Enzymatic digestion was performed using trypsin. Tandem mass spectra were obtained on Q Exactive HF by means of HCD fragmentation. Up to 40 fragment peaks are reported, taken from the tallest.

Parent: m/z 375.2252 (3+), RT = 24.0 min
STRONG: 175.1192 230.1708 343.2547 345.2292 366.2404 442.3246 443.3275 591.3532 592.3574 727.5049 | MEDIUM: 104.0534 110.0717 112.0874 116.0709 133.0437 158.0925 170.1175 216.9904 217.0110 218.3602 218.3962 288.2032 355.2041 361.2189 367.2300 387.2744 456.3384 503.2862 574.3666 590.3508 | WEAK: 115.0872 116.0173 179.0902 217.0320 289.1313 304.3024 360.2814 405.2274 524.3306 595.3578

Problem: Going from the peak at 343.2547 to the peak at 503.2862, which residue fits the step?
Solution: The distance between the peaks is 160.0315, which fits the residue mass of cysteine (C) with carbamidomethylation, 160.0306.

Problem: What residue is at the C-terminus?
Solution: Arginine, R.

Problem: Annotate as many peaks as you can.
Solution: y1 +R = 175.12 | y2 +L = 288.20 | y3 +V = 387.27 | y4 +H = 524.33 | b1 +[TMT6plex]-L = 343.25 | b2 +C[Carbamidomethyl] = 503.29 | y1-17 = 158.09 | immonium H = 110.07 | immonium R-17 = 112.09 | immonium C(cam) = 133.04 | tag ion = 230.17

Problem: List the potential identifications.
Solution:
- [TMT6plex]-LC[Carbamidomethyl]PHVLR, 99%